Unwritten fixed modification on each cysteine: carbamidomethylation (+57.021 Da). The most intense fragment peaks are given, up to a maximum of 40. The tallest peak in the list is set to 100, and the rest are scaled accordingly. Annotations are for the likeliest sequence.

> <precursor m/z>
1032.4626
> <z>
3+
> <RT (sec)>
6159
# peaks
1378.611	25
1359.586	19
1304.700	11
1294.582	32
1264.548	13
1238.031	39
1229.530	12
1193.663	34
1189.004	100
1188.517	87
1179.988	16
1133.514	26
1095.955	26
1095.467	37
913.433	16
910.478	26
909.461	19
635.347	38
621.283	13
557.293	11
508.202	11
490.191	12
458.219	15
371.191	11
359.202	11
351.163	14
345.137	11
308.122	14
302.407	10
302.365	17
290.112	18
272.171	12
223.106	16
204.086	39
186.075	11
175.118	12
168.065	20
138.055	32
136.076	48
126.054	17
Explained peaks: 1189.004 is y18 2+ M+1 | 1188.517 is y18 2+ | 136.076 is immonium Y | 1238.031 is y19 2+ | 635.347 is y5 | 1095.467 is y17 2+ | 1294.582 is y20 2+ | 1133.514 is y9 | 1095.955 is y17 2+ M+1 | 1378.611 is y11 | 290.112 is b3-H2O | 913.433 is y7 | 1179.988 is y18-NH3 2+ | 223.106 is a2 | 308.122 is b3 | 621.283 is b6 | 1264.548 is y10 | 1229.530 is y19-NH3 2+ | 272.171 is y2 | 175.118 is y1 | 490.191 is b5-H2O | 359.202 is y3 | 508.202 is b5 | 345.137 is int SGAE | 371.191 is int GAEL
Likeliest peptide: YSGAELVWCQEEHKNMGYYDYISPR
Match probability: 0.99
Mods: only the fixed ones
Formula: C138H195N35O43S2
Precursor error: +2.3 ppm
Matched intensity: 69%
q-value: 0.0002
Neutral mass: 3094.366 Da

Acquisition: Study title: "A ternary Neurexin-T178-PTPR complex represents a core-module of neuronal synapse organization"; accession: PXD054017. The study's record names Mus musculus and Rattus norvegicus. Conditions of this sample: material: brain membrane fraction; treatment: none (input membranes); method: Q Exactive HF-X, HCD top25. enzyme=trypsin. Ion dissociation was performed by HCD.